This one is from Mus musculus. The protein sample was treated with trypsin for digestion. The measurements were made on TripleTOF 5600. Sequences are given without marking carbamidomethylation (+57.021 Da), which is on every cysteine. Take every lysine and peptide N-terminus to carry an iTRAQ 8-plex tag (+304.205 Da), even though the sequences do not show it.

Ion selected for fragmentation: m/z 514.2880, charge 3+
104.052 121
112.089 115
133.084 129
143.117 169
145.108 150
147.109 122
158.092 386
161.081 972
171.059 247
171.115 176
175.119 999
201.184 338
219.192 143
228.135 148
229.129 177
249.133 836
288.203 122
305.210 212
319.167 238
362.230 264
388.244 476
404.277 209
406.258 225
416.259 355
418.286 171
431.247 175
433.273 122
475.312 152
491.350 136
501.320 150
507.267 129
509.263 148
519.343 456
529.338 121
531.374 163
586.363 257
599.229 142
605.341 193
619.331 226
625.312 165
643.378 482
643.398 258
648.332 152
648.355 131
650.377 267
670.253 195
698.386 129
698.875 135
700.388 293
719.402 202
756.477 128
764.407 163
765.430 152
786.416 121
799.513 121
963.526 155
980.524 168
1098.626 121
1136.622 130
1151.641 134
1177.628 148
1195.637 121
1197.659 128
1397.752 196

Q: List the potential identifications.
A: TLMNTIM(ox)QLR - 0.95

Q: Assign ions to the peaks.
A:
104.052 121 immonium M
112.089 115 none
133.084 129 none
143.117 169 none
145.108 150 none
147.109 122 none
158.092 386 y_1-NH3
161.081 972 none
171.059 247 none
171.115 176 none
175.119 999 y_1
201.184 338 none
219.192 143 none
228.135 148 none
229.129 177 none
249.133 836 none
288.203 122 y_2
305.210 212 cleaved tag
319.167 238 none
362.230 264 none
388.244 476 none
404.277 209 none
406.258 225 b_1
416.259 355 y_3
418.286 171 none
431.247 175 none
433.273 122 none
475.312 152 none
491.350 136 a_2
501.320 150 none
507.267 129 none
509.263 148 none
519.343 456 b_2
529.338 121 none
531.374 163 none
586.363 257 none
599.229 142 none
605.341 193 none
619.331 226 none
625.312 165 none
643.378 482 none
643.398 258 none
648.332 152 none
648.355 131 none
650.377 267 b_3
670.253 195 none
698.386 129 none
698.875 135 none
700.388 293 none
719.402 202 none
756.477 128 none
764.407 163 none
765.430 152 none
786.416 121 none
799.513 121 none
963.526 155 none
980.524 168 none
1098.626 121 none
1136.622 130 none
1151.641 134 none
1177.628 148 none
1195.637 121 none
1197.659 128 none
1397.752 196 none